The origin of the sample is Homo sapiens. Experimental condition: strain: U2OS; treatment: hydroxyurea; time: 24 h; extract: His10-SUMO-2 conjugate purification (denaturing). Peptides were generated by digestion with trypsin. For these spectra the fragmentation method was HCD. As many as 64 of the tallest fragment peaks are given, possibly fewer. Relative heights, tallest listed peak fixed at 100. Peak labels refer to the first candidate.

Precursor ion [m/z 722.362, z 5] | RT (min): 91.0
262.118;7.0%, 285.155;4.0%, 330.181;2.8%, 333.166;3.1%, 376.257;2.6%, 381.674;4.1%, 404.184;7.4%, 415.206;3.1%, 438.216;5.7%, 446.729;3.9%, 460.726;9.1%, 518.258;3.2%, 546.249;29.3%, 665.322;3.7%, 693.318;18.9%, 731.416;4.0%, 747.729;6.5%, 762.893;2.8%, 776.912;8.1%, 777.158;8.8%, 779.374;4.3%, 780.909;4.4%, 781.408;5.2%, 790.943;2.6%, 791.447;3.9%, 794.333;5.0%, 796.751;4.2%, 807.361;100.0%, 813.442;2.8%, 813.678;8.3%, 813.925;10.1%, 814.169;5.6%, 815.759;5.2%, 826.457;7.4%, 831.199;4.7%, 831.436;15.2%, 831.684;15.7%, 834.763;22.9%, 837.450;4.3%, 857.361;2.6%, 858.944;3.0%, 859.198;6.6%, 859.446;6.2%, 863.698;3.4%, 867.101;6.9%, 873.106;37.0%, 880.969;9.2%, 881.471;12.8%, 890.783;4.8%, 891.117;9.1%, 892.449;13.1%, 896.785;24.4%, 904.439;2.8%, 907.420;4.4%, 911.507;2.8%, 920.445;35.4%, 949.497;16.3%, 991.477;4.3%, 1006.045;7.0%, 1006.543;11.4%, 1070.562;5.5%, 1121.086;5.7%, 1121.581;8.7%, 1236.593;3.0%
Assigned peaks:
y3+ +TKK 376.257
y13++ 780.909
y14++ +L 837.450
y15++ +S 880.969
y16++ +H 949.497
y17++ +L 1006.045
y18++ +E 1070.562
y19++ +T 1121.086
y19+++ 747.729
y20+++ +F 796.751
y21+++ +G 815.759
y22+++ +G 834.763
y23+++ +D 873.106
y24+++ +A 896.785
b3+ +[Gln->pyro-Glu]-QRF 415.206
b4+ +M 546.249
b5+ +F 693.318
b6+ +N 807.361
b6++ 404.184
b7+ +I 920.445
b7++ 460.726
b8+ +A 991.477
a4+ 518.258
a5+ 665.322
a7+ 892.449
FN internal 262.118
y13++ isotope 781.408
y15++ isotope 881.471
y17++ isotope 1006.543
y19++ isotope 1121.581
Putative IDs: {"[Gln->pyro-Glu]-QRFMFNIADGGFTELHSLWQNEERAATVTKK": "99%"}
PTMs: cyclisation to pyroglutamate on the N-terminus
Explained intensity: 69%
Cleavages seen: 17 of 30
Protein's organism: Homo sapiens
Observed mass: 3606.774 Da
Residues the ladder does not order: Q1-F3, W19-V28, T29-K31